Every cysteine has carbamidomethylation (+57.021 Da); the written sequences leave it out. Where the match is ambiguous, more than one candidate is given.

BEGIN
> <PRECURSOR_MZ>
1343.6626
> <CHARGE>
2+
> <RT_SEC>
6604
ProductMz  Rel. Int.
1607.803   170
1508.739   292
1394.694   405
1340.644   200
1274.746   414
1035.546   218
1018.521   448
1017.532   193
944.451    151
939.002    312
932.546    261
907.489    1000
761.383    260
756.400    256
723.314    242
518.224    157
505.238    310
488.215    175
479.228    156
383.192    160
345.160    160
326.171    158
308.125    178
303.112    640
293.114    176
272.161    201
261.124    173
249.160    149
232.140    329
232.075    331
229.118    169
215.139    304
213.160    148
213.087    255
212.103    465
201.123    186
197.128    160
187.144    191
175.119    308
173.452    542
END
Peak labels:
| m/z | ion |
|---|---|
| 232.075 | b2 |
| 272.161 | int(AIS) |
| 303.112 | b3 |
| 308.125 | int(SGY) |
| 345.160 | int(CAI) |
| 383.192 | int(PGVE) |
| 488.215 | int(PFDQ) |
| 723.314 | b7 |
| 907.489 | y8 |
| 1017.532 | y9-H2O |
| 1018.521 | y9-NH3 |
| 1035.546 | y9 |
| 1394.694 | y12 |
| 1508.739 | y13 |
| 1607.803 | y14 |
Best match: ACAISGYLLEVNPFDQPGVESYKK with an M+1 precursor, probable, 85%
PTMs: only the fixed ones; Calculated mass: 2684.3156 Da; Matched intensity: 44%; Bond coverage: 8 of 23; Protein: Glucose-6-phosphate isomerase (pgi, Q8RHH5); Protein positions: 401-424; Protein's organism: Fusobacterium nucleatum; Stretches of unproven order: A1-C2, I4-Y7, L8-E10, P13-D15, P17-K24

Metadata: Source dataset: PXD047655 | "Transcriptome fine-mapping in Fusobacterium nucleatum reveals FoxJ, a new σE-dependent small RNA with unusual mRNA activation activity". Sample from Fusobacterium nucleatum subsp. nucleatum ATCC 23726. The sample: strain: ATCC 23726; material: cells; genome: NZ_CP028109.1. Protease: trypsin. Mass spectrometer Orbitrap Fusion, fragmentation HCD.